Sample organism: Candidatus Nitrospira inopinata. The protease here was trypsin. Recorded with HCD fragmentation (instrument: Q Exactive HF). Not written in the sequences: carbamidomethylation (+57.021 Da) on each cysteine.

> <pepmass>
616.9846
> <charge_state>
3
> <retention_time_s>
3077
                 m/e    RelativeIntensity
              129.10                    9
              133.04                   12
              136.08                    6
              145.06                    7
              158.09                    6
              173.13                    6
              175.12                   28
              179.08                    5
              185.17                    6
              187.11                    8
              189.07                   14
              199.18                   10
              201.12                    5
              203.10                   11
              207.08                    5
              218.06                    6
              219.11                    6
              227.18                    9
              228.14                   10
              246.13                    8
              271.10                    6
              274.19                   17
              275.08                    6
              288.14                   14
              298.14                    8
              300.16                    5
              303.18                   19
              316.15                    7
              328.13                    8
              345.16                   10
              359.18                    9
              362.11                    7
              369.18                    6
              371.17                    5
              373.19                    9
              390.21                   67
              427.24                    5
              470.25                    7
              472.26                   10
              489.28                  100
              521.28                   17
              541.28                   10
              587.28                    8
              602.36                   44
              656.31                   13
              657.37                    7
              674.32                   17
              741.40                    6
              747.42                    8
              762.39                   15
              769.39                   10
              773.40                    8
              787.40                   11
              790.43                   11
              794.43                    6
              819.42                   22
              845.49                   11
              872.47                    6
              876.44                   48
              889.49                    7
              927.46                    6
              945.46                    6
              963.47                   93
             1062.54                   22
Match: MGVALDSIVSGGCIVSGAR, 0.99
Molecular formula: C76H133N23O26S2; Cleavages seen: 16 of 18; Source protein: Glucose-1-phosphate adenylyltransferase (glgC, A0A0S4KXV4); Residues: 308-326; Order not fixed by the main ion series: M1-G2, G17-A18
Annotated peaks:
133.04,Imm-C(cam)
145.06,internal-SG
158.09,y1-17
173.13,internal-SI-28
175.12,y1
187.11,internal-VS
189.07,b2
201.12,internal-SI
218.06,internal-GC
228.14,internal-GVA
275.08,internal-GGC
288.14,b3
298.14,internal-LDS-18
300.16,internal-ALD
303.18,y3
316.15,internal-LDS
359.18,b4
362.11,internal-SGGC
373.19,y4-17
390.21,y4
472.26,b5
489.28,y5
587.28,b6
602.36,y6
656.31,b7-18
674.32,b7
762.39,y7
769.39,b8-18
787.40,b8
819.42,y8
876.44,y9
945.46,y10-18
963.47,y10
1062.54,y11